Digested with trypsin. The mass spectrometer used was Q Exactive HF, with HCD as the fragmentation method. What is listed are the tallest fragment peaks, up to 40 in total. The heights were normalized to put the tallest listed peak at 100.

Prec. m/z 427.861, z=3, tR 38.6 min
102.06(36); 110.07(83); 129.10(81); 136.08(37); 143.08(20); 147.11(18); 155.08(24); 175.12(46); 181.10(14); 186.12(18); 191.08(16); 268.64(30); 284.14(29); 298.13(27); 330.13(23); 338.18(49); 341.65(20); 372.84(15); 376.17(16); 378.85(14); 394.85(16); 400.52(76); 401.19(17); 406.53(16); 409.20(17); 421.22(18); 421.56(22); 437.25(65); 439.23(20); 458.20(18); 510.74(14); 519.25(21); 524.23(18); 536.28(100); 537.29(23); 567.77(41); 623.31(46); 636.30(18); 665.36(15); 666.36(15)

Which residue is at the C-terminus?
Arginine (R)

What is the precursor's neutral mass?
(m/z − 1.00728) × 3 = 1280.561 Da.

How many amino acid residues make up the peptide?
A total of 11 residues.

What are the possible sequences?
M[+15.9949]PGYGHSPTYR [firm, 98%]

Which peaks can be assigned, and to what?
y(4) at 536.28, immonium H at 110.07, y(2) at 338.18, y(5) at 623.31, y(1) at 175.12, y(10)(2+) at 567.77, immonium Y at 136.08, y(4)(2+) at 268.64, internal PG at 155.08, b(6)(2+) at 330.13, y(9)(2+) at 519.25, y(3) at 439.23, b(5)-CH4SO at 458.20, y(3)-H2O at 421.22, y(7)(2+) at 409.20, precursor-CH4SO(3+) at 406.53, b(2)-CH4SO at 181.10, y(9)-NH3(2+) at 510.74, y(10)(3+) at 378.85